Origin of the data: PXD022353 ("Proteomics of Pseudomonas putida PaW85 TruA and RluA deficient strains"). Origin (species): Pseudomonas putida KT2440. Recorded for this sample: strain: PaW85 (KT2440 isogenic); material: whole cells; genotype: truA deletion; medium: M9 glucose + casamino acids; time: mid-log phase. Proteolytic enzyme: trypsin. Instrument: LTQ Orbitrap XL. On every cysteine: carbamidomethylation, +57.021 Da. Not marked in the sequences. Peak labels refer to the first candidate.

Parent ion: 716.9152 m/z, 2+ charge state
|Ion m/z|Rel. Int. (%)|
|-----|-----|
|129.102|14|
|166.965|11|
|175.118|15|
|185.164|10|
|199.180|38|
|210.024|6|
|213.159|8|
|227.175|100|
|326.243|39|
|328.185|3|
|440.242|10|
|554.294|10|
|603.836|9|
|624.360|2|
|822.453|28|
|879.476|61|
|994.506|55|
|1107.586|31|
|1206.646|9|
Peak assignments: 227.175 = b2, 879.476 = y9, 994.506 = y10, 326.243 = b3, 199.180 = a2, 1107.586 = y11, 822.453 = y8, 175.118 = y1, 185.164 = int(LV-CO), 554.294 = y11(2+), 440.242 = y9(2+), 1206.646 = y12, 603.836 = y12(2+), 213.159 = int(LV), 328.185 = int(VLD), 624.360 = y6
First choice: LLVLDGPTGALAHR 0.99
Modified residues: none
Molecular formula: C64H109N19O18
Precursor error: -2.8 ppm
Bond coverage: 7 of 13
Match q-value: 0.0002
Source protein: S-adenosylmethionine:tRNA ribosyltransferase-isomerase (queA, Q88PL8)
Precursor neutral mass: 1431.816 Da